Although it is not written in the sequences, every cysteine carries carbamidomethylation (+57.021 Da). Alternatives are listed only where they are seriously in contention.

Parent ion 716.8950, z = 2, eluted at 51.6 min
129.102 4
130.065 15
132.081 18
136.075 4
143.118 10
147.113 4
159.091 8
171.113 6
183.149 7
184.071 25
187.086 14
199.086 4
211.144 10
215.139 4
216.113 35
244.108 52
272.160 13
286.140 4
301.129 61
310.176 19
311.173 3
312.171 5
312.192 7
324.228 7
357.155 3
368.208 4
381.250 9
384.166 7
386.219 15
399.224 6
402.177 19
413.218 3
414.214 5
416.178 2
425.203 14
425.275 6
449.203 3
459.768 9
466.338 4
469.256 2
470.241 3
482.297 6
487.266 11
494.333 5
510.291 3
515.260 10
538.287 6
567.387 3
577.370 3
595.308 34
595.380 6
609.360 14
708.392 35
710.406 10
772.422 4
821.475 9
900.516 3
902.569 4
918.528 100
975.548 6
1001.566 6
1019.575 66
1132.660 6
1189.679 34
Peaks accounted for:
y1 +K: 147.113
y2 +Y: 310.176
y3 +D: 425.203
y4 +I: 538.287
y5 +G: 595.308
y6 +I: 708.392
y7 +I: 821.475
y8 +P: 918.528
y8^2: 459.768
y9 +T: 1019.575
y9^2: 510.291
y10 +I: 1132.660
y11 +G: 1189.679
b2 +GW: 244.108
b3 +G: 301.129
b4 +I: 414.214
b5 +T: 515.260
y1-H2O: 129.102
y8-H2O: 900.516
y9-H2O: 1001.566
a2: 216.113
a4: 386.219
a5: 487.266
internal GI-CO: 143.118
internal GI: 171.113
internal PI-CO: 183.149
internal PI: 211.144
internal IT: 215.139
internal GIT: 272.160
internal GID: 286.140
internal ITP: 312.192
internal PII: 324.228
internal PIIG: 381.250
internal IGID: 399.224
internal ITPI: 425.275
internal GIDY: 449.203
internal PIIGI: 494.333
internal PIIGID: 609.360
Imm-Y: 136.075
Imm-W: 159.091
Matches:
1. GWGITPIIGIDYK (prob. 0.99)
Formula: C69H105N15O18; Calculated monoisotopic mass: 1431.7762 Da; Matched intensity: 80%; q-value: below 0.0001; Stretches of unproven order: G1-W2

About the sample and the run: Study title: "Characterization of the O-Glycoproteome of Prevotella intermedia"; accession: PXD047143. Sample source (organism): Prevotella intermedia ATCC 25611 = DSM 20706. Conditions of this sample: strain: ATCC 25611. Proteins were digested with trypsin. Measured on Orbitrap Fusion Lumos.